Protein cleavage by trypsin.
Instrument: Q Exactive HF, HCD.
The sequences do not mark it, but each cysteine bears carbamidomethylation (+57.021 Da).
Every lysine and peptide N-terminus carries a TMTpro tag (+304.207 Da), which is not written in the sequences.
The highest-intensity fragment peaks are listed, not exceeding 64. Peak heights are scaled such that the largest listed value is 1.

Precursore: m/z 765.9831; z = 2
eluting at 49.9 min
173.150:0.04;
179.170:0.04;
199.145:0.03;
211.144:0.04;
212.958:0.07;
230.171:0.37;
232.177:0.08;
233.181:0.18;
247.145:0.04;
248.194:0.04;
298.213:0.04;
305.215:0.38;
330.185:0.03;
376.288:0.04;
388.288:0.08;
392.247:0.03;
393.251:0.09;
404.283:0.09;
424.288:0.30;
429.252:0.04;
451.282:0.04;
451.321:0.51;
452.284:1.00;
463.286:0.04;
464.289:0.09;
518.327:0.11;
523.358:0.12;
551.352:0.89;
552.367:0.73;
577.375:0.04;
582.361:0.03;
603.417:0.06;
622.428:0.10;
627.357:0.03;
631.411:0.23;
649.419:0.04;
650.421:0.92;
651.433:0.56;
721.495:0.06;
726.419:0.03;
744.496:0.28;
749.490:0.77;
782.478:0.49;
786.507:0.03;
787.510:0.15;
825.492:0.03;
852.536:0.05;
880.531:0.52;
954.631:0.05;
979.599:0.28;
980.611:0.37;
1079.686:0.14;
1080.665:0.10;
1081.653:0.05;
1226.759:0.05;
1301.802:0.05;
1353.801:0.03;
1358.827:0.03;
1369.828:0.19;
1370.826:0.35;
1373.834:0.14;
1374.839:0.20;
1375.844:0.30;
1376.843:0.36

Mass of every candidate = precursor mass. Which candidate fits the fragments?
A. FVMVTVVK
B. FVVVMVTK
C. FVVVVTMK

Answer B: FVVVMVTK.

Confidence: very strong, 99%
Ions assigned:
ion	m/z
b1	452.284
b3	650.421
b2	551.352
b4	749.490
y2	552.367
y3	651.433
b5	880.531
y1	451.321
y4	782.478
whole tag	305.215
y6	980.611
a1	424.288
b6	979.599
y7	1079.686
a2	523.358
a3	622.428
a4	721.495
a5	852.536
int. VVV	298.213
int. VVVM	429.252
int. VVM	330.185
int. VV	199.145